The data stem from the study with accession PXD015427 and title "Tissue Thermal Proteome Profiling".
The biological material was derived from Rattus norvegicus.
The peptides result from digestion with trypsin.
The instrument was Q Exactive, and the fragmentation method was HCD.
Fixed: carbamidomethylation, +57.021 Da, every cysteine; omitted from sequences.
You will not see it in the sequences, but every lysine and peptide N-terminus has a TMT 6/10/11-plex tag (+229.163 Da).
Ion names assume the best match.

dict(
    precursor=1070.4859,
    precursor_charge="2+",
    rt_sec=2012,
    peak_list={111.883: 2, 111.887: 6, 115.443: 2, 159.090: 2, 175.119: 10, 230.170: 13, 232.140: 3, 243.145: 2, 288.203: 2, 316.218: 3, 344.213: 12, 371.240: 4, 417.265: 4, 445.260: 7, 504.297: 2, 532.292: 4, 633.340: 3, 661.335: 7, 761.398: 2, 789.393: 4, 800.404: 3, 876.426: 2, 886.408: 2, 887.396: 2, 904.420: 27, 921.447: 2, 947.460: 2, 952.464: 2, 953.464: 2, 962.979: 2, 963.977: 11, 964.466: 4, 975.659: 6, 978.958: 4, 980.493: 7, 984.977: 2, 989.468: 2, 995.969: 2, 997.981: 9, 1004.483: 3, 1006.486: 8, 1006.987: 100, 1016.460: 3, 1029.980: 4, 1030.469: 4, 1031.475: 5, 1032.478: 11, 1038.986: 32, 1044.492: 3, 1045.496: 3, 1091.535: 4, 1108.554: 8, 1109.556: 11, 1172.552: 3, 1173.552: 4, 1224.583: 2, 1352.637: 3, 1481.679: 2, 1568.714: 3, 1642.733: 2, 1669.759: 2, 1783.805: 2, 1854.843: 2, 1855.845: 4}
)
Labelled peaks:
b6	904.420
tag ion	230.170
b1	344.213
b7	1032.478
y1	175.119
b2	445.260
b4	661.335
y3-CH4SO	371.240
b3	532.292
b5	789.393
y10-CH4SO iso1	1173.552
a2	417.265
a4	633.340
a1	316.218
y7-CH4SO	800.404
a7	1004.483
y9-CH4SO iso1	1045.496
y10-CH4SO	1172.552
y9-CH4SO	1044.492
y2	288.203
a6	876.426
b6-NH3	887.396
b6-H2O	886.408
a5	761.398
a3	504.297
imm(W)	159.090
First choice: NTSEQDQPM(+15.99)GGWEM(+15.99)IR, 99%
Mods: oxidation on M9 and oxidation on M14; Elemental formula: C85[13C]4H139N24[15N]O32S2; Theoretical neutral mass: 2138.9564 Da; Bonds covered: 9 of 15; Measured neutral mass: 2138.957 Da